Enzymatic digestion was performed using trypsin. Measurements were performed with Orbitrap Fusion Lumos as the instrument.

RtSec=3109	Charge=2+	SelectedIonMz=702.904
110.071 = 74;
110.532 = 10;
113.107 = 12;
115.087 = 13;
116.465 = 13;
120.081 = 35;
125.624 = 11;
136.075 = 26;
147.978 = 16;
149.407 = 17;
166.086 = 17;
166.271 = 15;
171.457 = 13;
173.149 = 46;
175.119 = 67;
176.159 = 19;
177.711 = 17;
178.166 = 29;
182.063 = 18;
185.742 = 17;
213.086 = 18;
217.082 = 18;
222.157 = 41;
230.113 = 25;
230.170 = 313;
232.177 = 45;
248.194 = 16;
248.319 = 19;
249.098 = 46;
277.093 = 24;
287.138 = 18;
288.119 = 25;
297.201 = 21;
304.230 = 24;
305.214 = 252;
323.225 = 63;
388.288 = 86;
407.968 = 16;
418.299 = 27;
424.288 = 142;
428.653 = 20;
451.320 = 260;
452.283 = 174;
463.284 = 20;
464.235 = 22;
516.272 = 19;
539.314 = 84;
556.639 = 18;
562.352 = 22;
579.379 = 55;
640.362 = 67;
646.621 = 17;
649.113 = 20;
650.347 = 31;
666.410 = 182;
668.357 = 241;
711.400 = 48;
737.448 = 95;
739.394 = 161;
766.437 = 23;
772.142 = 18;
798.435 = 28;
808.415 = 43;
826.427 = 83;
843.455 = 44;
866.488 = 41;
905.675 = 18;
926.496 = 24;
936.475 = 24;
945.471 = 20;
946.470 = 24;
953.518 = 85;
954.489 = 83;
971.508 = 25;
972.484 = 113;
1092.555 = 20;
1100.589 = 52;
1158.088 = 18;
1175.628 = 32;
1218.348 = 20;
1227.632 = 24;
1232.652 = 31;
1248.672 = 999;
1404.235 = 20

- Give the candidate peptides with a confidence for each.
  (+304.21)-FSEASQK(+304.21), secure

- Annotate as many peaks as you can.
  451.32 = y1 | 579.38 = y2 | 666.41 = y3 | 737.45 = y4 | 866.49 = y5 | 953.52 = y6 | 452.28 = b1 | 539.31 = b2 | 668.36 = b3 | 739.39 = b4 | 826.43 = b5 | 954.49 = b6 | 562.35 = y2-NH3 | 650.35 = b3-H2O | 808.42 = b5-H2O | 936.48 = b6-H2O | 424.29 = a1 | 640.36 = a3 | 711.40 = a4 | 798.44 = a5 | 926.50 = a6 | 288.12 = internal-SEA | 120.08 = Imm-F | 305.21 = cleaved tag

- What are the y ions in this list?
  y1, y2, y3, y4, y5 and y6.